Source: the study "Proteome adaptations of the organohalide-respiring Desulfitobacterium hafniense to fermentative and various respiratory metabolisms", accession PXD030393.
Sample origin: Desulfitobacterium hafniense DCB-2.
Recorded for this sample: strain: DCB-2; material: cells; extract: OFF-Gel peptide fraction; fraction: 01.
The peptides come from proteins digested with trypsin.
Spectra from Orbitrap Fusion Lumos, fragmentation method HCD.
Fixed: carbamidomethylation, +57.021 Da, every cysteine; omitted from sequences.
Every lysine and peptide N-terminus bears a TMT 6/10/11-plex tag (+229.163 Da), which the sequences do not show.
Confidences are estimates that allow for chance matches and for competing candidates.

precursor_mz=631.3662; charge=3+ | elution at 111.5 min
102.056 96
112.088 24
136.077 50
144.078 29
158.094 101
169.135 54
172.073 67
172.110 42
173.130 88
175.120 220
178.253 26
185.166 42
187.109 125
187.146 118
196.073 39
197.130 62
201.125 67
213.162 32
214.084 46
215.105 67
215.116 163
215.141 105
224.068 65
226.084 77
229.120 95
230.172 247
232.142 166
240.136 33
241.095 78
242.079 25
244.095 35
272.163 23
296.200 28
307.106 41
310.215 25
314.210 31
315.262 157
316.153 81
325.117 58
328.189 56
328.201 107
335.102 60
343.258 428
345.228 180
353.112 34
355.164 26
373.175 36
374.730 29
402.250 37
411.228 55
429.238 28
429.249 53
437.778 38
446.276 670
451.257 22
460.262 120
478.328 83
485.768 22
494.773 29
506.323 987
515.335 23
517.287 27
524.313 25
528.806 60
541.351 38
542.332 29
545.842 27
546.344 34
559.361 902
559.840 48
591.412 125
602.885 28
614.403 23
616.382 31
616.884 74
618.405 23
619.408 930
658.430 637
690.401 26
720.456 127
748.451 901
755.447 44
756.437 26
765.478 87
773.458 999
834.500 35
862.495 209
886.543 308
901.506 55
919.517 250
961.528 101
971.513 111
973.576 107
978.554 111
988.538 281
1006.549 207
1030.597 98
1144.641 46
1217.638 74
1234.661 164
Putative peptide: IYLENGSLDVITLGR, very strong
PTMs: only the fixed ones; Calculated monoisotopic mass: 1891.0618 Da; Error: +7.9 ppm; Bonds covered: 14 of 14; Protein match: Glucose-1-phosphate thymidylyltransferase (Dhaf_4472, B8FWH6)
Interpreted peaks: 175.120 is y1 | 232.142 is y2 | 345.228 is y3 | 446.276 is y4 | 559.361 is y5 | 658.430 is y6 | 773.458 is y7 | 886.543 is y8 | 973.576 is y9 | 1030.597 is y10 | 1144.641 is y11 | 517.287 is y14^3 | 343.258 is b1 | 506.323 is b2 | 619.408 is b3 | 748.451 is b4 | 862.495 is b5 | 919.517 is b6 | 1006.549 is b7 | 1234.661 is b9 | 158.094 is y1-NH3 | 215.116 is y2-NH3 | 328.201 is y3-NH3 | 429.249 is y4-NH3 | 541.351 is y5-H2O | 542.332 is y5-NH3 | 755.447 is y7-H2O | 756.437 is y7-NH3 | 901.506 is b6-H2O | 988.538 is b7-H2O | 1217.638 is b9-NH3 | 315.262 is a1 | 478.328 is a2 | 591.412 is a3 | 720.456 is a4 | 834.500 is a5 | 978.554 is a7 | 144.078 is NG-CO internal | 172.073 is NG internal | 173.130 is SL-CO internal | 185.166 is VI-CO internal | 187.109 is DV-CO internal | 187.146 is IT-CO internal | 197.130 is IT-H2O internal | 201.125 is SL internal | 213.162 is VI internal | 215.105 is DV internal | 215.141 is IT internal | 226.084 is EN-H2O internal | 229.120 is LD internal | 244.095 is EN internal | 272.163 is TLG internal | 296.200 is VIT-H2O internal | 314.210 is VIT internal | 316.153 is SLD internal | 328.189 is LDV internal | 373.175 is GSLD internal | 429.238 is DVIT internal | 102.056 is E immonium | 112.088 is R-NH3 immonium | 136.077 is Y immonium | 230.172 is tag ion